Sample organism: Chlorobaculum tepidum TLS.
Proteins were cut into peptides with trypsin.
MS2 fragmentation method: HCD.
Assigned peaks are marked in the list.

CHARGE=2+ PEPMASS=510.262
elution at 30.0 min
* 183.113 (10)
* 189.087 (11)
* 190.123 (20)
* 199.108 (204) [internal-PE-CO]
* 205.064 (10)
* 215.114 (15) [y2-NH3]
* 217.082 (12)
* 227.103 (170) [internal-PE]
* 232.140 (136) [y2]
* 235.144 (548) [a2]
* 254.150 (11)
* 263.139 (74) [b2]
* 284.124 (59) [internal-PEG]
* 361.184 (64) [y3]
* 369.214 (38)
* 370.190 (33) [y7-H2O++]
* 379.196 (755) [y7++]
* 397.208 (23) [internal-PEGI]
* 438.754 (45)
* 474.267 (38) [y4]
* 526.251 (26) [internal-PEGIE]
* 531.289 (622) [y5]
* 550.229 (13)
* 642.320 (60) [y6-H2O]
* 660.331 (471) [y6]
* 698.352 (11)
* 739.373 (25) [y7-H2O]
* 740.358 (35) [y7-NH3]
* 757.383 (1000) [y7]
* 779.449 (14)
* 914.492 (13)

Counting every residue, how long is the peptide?
Number of residues: 9.

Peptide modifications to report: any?
No, there is none to report.

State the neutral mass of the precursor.
It comes to 1018.509 Da, via (m/z − 1.00728) × 2.

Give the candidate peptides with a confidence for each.
YVPEGIEGR
Confidence: very strong

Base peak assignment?
m/z: 757.383 | Ion: y7 | Description: the last 7 residues (PEGIEGR), charge 1+